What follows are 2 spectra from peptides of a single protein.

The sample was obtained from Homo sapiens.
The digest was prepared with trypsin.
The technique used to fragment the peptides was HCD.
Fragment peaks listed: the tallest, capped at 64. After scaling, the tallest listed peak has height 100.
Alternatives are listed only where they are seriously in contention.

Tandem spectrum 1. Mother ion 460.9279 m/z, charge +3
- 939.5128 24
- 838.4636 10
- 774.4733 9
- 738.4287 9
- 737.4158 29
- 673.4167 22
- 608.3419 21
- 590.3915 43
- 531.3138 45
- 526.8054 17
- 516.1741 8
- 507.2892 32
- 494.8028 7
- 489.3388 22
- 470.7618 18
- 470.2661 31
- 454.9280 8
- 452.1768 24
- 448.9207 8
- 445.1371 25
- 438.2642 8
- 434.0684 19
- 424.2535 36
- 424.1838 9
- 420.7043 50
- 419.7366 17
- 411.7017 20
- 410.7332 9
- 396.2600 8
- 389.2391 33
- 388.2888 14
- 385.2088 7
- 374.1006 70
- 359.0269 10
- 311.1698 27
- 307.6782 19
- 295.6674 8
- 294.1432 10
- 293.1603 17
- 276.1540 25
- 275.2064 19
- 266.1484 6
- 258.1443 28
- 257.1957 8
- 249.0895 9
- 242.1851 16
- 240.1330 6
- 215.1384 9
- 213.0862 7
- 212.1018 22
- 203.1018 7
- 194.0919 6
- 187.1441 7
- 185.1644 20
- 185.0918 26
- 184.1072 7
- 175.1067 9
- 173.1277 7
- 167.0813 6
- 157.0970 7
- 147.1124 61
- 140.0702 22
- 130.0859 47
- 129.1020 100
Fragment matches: y1 at 147.11 | y2 at 275.21 | y3 at 388.29 | y4 at 489.34 | y5 at 590.39 | y6 at 737.42 | y7 at 838.46 | y7++ at 419.74 | y8 at 939.51 | y8++ at 470.27 | y9++ at 526.81 | y1-H2O at 129.10 | y1-NH3 at 130.09 | y2-H2O at 257.20 | y6-CH4SO at 673.42 | y7-CH4SO at 774.47 | y7-H2O++ at 410.73 | y8-CH4SO++ at 438.26 | y9-CH4SO++ at 494.80 | b2-H2O at 212.10 | b2-NH3 at 213.09 | b3-H2O at 311.17 | b4-H2O at 424.25 | p-H2O+++ at 454.93
Match: QTVITTM(+15.99)TTLKK
ID confidence: 99%

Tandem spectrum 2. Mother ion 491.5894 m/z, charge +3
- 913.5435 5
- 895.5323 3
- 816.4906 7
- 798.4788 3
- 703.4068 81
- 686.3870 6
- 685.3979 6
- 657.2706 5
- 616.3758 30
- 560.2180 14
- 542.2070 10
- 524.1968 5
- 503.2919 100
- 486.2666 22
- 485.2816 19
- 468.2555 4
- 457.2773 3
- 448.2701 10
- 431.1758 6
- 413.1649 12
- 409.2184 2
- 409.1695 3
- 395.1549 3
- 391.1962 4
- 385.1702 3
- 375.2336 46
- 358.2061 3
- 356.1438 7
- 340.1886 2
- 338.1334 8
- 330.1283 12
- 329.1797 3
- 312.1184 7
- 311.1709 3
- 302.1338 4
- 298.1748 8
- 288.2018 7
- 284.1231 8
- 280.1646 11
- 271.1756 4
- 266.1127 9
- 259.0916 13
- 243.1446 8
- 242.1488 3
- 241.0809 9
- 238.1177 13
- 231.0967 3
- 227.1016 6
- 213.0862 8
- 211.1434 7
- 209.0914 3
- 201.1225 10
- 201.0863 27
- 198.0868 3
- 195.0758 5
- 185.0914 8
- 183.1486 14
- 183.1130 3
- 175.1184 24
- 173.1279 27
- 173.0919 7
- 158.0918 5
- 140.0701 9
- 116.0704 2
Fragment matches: y1 at 175.12 | y2 at 288.20 | y3 at 375.23 | y4 at 503.29 | y5 at 616.38 | y6 at 703.41 | y7 at 816.49 | y8 at 913.54 | y8++ at 457.28 | b2 at 231.10 | b3 at 302.13 | b4 at 431.18 | b5 at 560.22 | b6 at 657.27 | y1-NH3 at 158.09 | y2-NH3 at 271.18 | y3-NH3 at 358.21 | y4-H2O at 485.28 | y4-NH3 at 486.27 | y4-H2O++ at 243.14 | y6-H2O at 685.40 | y6-NH3 at 686.39 | y7-H2O at 798.48 | y8-H2O at 895.53 | y8-H2O++ at 448.27 | b2-H2O at 213.09 | b3-H2O at 284.12 | b4-H2O at 413.16 | b5-H2O at 542.21 | TA internal at 173.09 | LS-CO internal at 173.13 | LS-H2O internal at 183.11 | PL-CO internal at 183.15 | AE internal at 201.09 | LS internal at 201.12 | EP-H2O internal at 209.09 | PL internal at 211.14 | EP internal at 227.10 | EE-H2O internal at 241.08 | IQ internal at 242.15 | EE internal at 259.09 | PLS-H2O internal at 280.16 | PLS internal at 298.17 | SIQ-H2O internal at 311.17 | AEE-H2O internal at 312.12 | SIQ internal at 329.18 | AEE internal at 330.13 | EEP-H2O internal at 338.13 | EEP internal at 356.14
Match: ETAEEPLSIQSLR
ID confidence: 99%

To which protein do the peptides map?
BBSome complex member BBS1 (BBS1, Q8NFJ9).

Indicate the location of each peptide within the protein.
ETAEEPLSIQSLR (161-173), QTVITTMTTLKK (197-208).

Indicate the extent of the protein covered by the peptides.
covered=25; length=593 residues; coverage=4%